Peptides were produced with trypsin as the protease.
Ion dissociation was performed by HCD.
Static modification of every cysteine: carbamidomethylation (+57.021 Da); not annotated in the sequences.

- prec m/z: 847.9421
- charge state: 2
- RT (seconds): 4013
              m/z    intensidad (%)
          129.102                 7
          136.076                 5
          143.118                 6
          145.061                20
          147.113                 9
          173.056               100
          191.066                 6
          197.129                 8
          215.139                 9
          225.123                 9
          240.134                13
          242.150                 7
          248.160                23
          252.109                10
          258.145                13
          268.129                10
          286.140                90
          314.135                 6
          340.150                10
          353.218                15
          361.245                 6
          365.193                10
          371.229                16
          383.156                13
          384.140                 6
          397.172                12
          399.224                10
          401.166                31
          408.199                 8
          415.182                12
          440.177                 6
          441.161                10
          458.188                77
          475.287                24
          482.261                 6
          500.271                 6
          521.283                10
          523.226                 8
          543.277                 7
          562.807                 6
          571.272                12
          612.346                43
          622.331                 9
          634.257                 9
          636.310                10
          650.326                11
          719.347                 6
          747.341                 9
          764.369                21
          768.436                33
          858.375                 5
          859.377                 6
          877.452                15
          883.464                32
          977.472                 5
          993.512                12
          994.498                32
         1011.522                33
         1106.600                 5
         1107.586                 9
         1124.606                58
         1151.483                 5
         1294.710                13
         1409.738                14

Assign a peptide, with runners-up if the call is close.
[Carbamyl]-ELDGIIQDGVHNITK
Estimated confidence: high, 99%
Close rivals: none

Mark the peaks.
147.113 is y1, 248.160 is y2, 361.245 is y3, 475.287 is y4, 612.346 is y5, 768.436 is y7, 883.464 is y8, 1011.522 is y9, 1124.606 is y10, 562.807 is y10^2, 1294.710 is y12, 1409.738 is y13, 173.056 is b1, 286.140 is b2, 401.166 is b3, 458.188 is b4, 571.272 is b5, 129.102 is y1-H2O, 993.512 is y9-H2O, 994.498 is y9-NH3, 1106.600 is y10-H2O, 1107.586 is y10-NH3, 268.129 is b2-H2O, 383.156 is b3-H2O, 440.177 is b4-H2O, 145.061 is a1, 258.145 is a2, 543.277 is a5, 197.129 is internal IT-H2O, 215.139 is internal IT, 242.150 is internal IQ, 252.109 is internal HN, 365.193 is internal HNI, 399.224 is internal LDGI, 408.199 is internal GVHN